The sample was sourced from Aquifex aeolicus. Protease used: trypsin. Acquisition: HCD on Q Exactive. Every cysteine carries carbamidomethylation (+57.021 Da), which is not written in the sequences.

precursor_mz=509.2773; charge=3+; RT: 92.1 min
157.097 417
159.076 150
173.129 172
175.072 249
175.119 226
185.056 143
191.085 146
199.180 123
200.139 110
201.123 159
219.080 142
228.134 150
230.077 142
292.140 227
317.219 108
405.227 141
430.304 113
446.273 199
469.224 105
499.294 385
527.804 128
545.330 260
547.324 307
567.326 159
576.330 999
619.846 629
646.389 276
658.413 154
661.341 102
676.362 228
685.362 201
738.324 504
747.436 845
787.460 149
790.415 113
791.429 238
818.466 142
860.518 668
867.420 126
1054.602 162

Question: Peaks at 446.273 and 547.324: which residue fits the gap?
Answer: The difference is 101.051, which corresponds to threonine (T), residue mass 101.048.

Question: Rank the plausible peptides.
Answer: GVMSPGHLTVTSALR - confident

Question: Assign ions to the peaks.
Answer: 157.10 b_2, 159.08 int(SA), 173.13 int(TV-CO), 175.12 y_1, 191.09 int(MS-CO), 201.12 int(TV), 219.08 int(MS), 292.14 int(PGH), 405.23 int(PGHL), 446.27 y_4, 499.29 y_9 2+, 527.80 y_10 2+, 547.32 y_5, 567.33 y_11-H2O 2+, 576.33 y_11 2+, 619.85 y_12 2+, 646.39 y_6, 676.36 b_14 2+, 685.36 y_13 2+, 747.44 y_7, 860.52 y_8, 1054.60 y_10

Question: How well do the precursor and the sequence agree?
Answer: We calculate m/z 509.2767, so the error is +1.2 ppm.